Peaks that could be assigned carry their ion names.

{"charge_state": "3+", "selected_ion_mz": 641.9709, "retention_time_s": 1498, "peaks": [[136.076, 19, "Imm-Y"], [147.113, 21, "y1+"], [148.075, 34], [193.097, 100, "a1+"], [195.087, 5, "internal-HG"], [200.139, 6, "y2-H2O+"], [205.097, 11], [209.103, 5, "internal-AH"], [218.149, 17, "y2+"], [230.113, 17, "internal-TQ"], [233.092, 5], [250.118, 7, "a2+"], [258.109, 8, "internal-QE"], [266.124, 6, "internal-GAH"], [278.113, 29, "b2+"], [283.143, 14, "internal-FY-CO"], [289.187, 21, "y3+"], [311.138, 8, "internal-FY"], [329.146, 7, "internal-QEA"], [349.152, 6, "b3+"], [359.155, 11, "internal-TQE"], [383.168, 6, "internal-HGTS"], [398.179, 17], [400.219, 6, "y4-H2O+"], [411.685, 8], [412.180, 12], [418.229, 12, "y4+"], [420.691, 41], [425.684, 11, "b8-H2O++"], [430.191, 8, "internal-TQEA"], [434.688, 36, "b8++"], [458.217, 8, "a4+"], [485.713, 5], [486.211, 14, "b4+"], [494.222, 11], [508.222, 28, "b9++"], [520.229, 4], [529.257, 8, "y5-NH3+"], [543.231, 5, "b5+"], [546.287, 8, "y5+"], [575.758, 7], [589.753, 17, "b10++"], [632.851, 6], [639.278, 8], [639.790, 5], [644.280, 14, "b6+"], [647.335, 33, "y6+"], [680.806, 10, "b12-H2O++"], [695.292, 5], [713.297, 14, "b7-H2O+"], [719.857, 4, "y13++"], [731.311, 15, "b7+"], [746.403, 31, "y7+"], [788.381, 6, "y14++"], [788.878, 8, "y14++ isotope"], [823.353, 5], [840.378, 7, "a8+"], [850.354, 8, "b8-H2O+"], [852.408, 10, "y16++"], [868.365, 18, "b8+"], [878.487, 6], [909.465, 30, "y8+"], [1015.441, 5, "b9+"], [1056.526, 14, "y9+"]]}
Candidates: {"[+57.0215]-YGAHGTSHFYVTQEAAK": "90%"}
PTMs: carbamidomethylation on the N-terminus; Formula: C86H122N24O27; Theoretical neutral mass: 1922.8911 Da; Intensity explained: 79%; Backbone bonds with an ion: 16 of 16; Protein: Acetate kinase (ackA, P0A6A5); Protein positions: 179-195; Precursor neutral mass: 1922.891 Da; Residues the ladder does not order: none

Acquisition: Sample source (organism): Escherichia coli. The peptides result from digestion with trypsin. These are HCD spectra acquired on Q Exactive.